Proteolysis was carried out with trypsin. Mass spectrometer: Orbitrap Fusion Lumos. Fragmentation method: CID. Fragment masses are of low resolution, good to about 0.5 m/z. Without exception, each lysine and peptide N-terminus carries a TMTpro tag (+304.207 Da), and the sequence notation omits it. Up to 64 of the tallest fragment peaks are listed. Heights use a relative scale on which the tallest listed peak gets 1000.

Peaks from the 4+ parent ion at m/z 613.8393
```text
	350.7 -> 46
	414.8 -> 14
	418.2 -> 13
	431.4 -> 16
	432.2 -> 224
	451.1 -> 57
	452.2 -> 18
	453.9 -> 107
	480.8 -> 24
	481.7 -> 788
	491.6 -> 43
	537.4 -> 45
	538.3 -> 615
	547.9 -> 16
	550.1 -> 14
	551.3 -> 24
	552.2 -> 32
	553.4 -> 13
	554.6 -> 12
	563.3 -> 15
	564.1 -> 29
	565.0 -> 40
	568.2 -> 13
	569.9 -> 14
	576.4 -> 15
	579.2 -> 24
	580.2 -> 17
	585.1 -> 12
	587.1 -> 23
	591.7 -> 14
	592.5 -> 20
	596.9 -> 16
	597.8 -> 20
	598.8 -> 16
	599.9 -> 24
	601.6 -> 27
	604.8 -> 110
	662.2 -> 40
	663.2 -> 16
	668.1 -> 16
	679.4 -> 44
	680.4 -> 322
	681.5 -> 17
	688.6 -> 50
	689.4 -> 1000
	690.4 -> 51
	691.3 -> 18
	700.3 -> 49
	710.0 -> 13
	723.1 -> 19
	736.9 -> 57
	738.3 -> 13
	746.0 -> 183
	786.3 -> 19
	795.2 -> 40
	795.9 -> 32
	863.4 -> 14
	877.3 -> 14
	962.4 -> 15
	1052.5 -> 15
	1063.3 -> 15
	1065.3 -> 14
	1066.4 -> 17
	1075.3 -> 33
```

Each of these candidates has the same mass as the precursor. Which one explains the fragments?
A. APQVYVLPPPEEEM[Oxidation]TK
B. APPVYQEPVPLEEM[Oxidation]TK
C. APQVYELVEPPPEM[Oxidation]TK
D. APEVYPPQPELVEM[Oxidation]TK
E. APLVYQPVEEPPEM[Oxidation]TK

Which one? A, APQVYVLPPPEEEM[Oxidation]TK. The b and y ions that match come to 14 for A, 5 for B, 9 for C, 7 for D and 6 for E.

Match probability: 99%
Annotated peaks:
432.2 b5(2+)
451.1 y1
452.2 y1 M+1
481.7 b6(2+)
538.3 b7(2+)
552.2 y2
553.4 y2 M+1
680.4 y9-H2O(2+)
689.4 y9(2+)
700.3 b4
736.9 y10-H2O(2+)
746.0 y10(2+)
795.2 y11(2+)